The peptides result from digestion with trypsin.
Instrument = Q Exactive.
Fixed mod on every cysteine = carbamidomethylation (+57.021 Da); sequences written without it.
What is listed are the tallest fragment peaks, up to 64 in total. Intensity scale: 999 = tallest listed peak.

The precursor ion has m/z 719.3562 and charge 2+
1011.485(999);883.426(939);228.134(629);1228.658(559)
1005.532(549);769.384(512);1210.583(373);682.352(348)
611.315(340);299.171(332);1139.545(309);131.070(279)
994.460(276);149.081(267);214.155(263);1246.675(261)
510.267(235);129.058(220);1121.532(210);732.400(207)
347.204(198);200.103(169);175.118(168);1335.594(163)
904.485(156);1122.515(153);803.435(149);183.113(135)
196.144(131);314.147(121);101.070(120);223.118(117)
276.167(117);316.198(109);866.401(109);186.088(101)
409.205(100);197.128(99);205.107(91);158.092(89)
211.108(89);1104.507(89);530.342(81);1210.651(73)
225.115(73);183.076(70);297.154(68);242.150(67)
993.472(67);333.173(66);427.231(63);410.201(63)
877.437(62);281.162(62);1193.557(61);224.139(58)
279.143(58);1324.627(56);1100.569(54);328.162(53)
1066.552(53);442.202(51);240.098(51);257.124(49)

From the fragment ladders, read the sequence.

Taking the precursor at m/z 719.3562 with its charge of 2+, we get a neutral mass of 1436.698 Da.

y fragments, read from the C-terminus, starting with one water and one proton (19.018):
y1 175.118: +156.100 = R
y2 276.167: +101.049 = T
y3 347.204: +71.037 = A
y4 510.267: +163.063 = Y
y5 611.315: +101.048 = T
y6 682.352: +71.037 = A
y7 769.384: +87.032 = S
y8 883.426: +114.042 = N
y9 1011.485: +128.059 = Q
y10 1139.545: +128.060 = Q
y11 1210.583: +71.038 = A
y12 1324.627: +114.044 = N
Difference between MH+ and the last y ion: 113.08 = L/I

Starting from a proton (1.007), the b series reads from the N-terminus:
b2 228.134: +227.127 = tentatively A + R, or L/I + N, or Q + V, order unknown
b3 299.171: +71.037 = A
b4 427.231: +128.060 = Q

This spectrum was matched to INAQQNSATYATR, which has a computed mass of 1436.701 Da. Telling L from I takes more than these masses.

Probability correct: 99%
Explained peaks: 101.070 = imm. Q | 158.092 = y1-NH3 | 175.118 = y1 | 186.088 = NA internal | 200.103 = AQ internal | 211.108 = b2-NH3 | 228.134 = b2 | 257.124 = QQ internal | 276.167 = y2 | 281.162 = b3-H2O | 299.171 = b3 | 314.147 = NAQ internal | 328.162 = AQQ internal | 347.204 = y3 | 410.201 = b4-NH3 | 427.231 = b4 | 442.202 = NAQQ internal | 510.267 = y4 | 611.315 = y5 | 682.352 = y6 | 769.384 = y7 | 866.401 = y8-NH3 | 883.426 = y8 | 993.472 = y9-H2O | 994.460 = y9-NH3 | 1011.485 = y9 | 1121.532 = y10-H2O | 1122.515 = y10-NH3 | 1139.545 = y10 | 1193.557 = y11-NH3 | 1210.583 = y11 | 1324.627 = y12